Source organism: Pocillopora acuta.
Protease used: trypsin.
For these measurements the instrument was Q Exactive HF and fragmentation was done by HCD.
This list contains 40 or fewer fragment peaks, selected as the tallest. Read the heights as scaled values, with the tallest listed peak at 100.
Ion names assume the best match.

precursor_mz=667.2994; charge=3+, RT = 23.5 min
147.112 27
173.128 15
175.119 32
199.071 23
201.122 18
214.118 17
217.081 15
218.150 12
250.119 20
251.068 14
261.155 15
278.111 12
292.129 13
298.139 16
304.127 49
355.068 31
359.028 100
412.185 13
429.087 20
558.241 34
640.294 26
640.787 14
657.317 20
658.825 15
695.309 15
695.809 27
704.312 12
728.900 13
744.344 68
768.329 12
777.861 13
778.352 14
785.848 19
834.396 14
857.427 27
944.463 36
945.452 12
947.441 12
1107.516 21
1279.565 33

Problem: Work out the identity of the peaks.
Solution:
147.112 → y1
173.128 → int(SL-CO)
199.071 → b2-H2O
201.122 → int(SL)
214.118 → int(VN)
217.081 → b2
250.119 → int(NY-CO)
261.155 → y3
278.111 → int(NY)
292.129 → int(YQ)
298.139 → b3-H2O
412.185 → b4-H2O
558.241 → y5
640.294 → y12²⁺
657.317 → y6
695.309 → y13-H2O²⁺
695.809 → y13-NH3²⁺
704.312 → y13²⁺
744.344 → y7
778.352 → b7
785.848 → y14²⁺
857.427 → y8
944.463 → y9
1107.516 → y10
1279.565 → y12

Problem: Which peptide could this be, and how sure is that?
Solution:
#1 ESVNYQGDYSLSVC[+57.0215]HGGK (confidence 99%)

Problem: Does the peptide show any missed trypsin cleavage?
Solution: No, none.

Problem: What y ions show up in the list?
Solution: y1, y3, y5, y6, y7, y8, y9, y10, y12, y13 and y14.

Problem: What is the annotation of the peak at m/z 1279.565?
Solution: The peak at m/z 1279.565 comes from y12, that is, the last 12 residues (GDYSLSVCHGGK), charge 1+.

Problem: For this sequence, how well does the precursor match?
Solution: The theoretical value, m/z 667.2987, yields a relative error of +1.1 ppm.